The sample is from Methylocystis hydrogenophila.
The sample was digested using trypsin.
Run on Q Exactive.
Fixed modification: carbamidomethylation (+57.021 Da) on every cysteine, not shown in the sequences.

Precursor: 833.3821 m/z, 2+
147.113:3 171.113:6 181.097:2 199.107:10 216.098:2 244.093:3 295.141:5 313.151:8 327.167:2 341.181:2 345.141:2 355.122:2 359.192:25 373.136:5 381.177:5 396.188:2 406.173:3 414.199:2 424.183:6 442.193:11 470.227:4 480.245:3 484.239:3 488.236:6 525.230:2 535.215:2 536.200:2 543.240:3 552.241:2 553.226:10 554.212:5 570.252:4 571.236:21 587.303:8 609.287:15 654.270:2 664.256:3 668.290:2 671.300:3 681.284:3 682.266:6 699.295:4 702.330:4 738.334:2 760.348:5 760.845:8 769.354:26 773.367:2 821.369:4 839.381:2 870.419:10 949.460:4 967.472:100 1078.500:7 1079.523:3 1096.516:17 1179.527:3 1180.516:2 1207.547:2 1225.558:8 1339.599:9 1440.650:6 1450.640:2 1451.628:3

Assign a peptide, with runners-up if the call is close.
* GAPTNEEPPADVEPDK (prob. 0.99)

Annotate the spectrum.
147.113 y1 | 171.113 internal-PT-CO | 181.097 internal-PT-H2O | 199.107 internal-PT | 216.098 internal-TN | 244.093 internal-NE | 295.141 internal-PTN-H2O | 313.151 internal-PTN | 327.167 b4 | 341.181 y3-H2O | 345.141 internal-TNE | 355.122 internal-NEE-H2O | 359.192 y3 | 373.136 internal-NEE | 381.177 internal-PPAD | 424.183 b5-NH3 | 442.193 internal-PTNE | 470.227 y4-H2O | 480.245 internal-PPADV | 484.239 y9^2+ | 488.236 y4 | 552.241 b6-H2O | 553.226 b6-NH3 | 570.252 b6 | 571.236 internal-PTNEE | 587.303 y5 | 609.287 internal-PPADVE | 668.290 internal-PTNEEP | 671.300 a7 | 681.284 b7-H2O | 682.266 b7-NH3 | 699.295 b7 | 702.330 y6 | 760.348 y14-H2O^2+ | 760.845 y14-NH3^2+ | 769.354 y14^2+ | 773.367 y7 | 870.419 y8 | 949.460 y9-H2O | 967.472 y9 | 1078.500 y10-H2O | 1096.516 y10 | 1207.547 y11-H2O | 1225.558 y11 | 1339.599 y12 | 1440.650 y13

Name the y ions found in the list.
y1, y3, y4, y5, y6, y7, y8, y9, y10, y11, y12, y13 and y14.

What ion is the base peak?
The m/z 967.472 peak is y9, meaning the last 9 residues (PPADVEPDK), charge 1+.

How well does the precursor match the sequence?
Theory gives m/z 833.3838; the error is then -2.0 ppm.

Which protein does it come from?
CvpA family protein (F7D13_02785, A0ABX6EE69, Methylocystis rosea), residues 171 to 186; number of other genes with the same peptide: 1.